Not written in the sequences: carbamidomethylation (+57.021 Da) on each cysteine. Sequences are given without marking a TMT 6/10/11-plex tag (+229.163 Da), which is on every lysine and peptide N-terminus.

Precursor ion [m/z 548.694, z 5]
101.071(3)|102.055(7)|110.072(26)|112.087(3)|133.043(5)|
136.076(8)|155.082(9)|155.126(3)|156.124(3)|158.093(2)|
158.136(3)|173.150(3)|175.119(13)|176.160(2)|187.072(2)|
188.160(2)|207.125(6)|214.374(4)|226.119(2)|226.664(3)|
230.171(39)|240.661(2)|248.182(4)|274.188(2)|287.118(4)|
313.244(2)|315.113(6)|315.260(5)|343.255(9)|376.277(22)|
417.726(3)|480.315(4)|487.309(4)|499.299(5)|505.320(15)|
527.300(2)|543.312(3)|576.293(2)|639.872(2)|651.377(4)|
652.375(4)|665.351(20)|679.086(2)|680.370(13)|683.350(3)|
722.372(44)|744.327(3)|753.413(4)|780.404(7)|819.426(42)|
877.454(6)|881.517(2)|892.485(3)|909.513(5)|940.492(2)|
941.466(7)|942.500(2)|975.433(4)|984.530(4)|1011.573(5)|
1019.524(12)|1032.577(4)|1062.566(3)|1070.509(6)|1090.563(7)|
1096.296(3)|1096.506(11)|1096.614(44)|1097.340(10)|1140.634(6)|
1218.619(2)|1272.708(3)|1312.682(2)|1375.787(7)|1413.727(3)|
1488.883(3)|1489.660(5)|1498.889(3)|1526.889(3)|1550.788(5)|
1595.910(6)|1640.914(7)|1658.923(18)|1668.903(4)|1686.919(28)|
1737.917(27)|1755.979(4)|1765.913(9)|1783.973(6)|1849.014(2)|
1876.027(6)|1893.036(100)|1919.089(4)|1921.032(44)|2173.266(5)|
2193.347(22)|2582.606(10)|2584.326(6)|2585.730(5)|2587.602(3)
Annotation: 102.055 -> Imm-E, 110.072 -> Imm-H, 112.087 -> Imm-R-NH3, 133.043 -> Imm-C(cam), 136.076 -> Imm-Y, 230.171 -> whole tag, 240.661 -> b2²⁺, 315.113 -> int PGC, 315.260 -> a1, 343.255 -> b1, 376.277 -> y1, 480.315 -> b2, 487.309 -> y2-H2O, 505.320 -> y2, 665.351 -> y3, 722.372 -> y4, 753.413 -> b5, 819.426 -> y5, 881.517 -> a6, 892.485 -> b11²⁺, 909.513 -> b6, 1498.889 -> a9, 1526.889 -> b9, 1658.923 -> a10, 1668.903 -> b10-H2O, 1686.919 -> b10, 1755.979 -> a11, 1783.973 -> b11, 1893.036 -> a12, 1921.032 -> b12
Best candidate: IHTGDRPYKCPHPGCEK - almost certain, 99%
Molecular formula: C111[13C]12H194N31[15N]3O32S2
Calculated mass: 2738.4353 Da
Share of listed intensity explained: 54%
Cleavages seen: 12 of 16
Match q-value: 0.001
Protein: Zinc finger protein 362 (ZNF362, Q5T0B9)
Position in protein: 304-320
Species: Homo sapiens

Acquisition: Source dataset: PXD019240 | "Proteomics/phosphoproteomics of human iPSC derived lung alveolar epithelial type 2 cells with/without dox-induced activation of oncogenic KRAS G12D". The biological material was derived from Homo sapiens. enzyme=trypsin. Which instrument? Q Exactive HF-X. These are deconvoluted peaks, so an ion of higher charge, the precursor included, can appear at its 1+ m/z.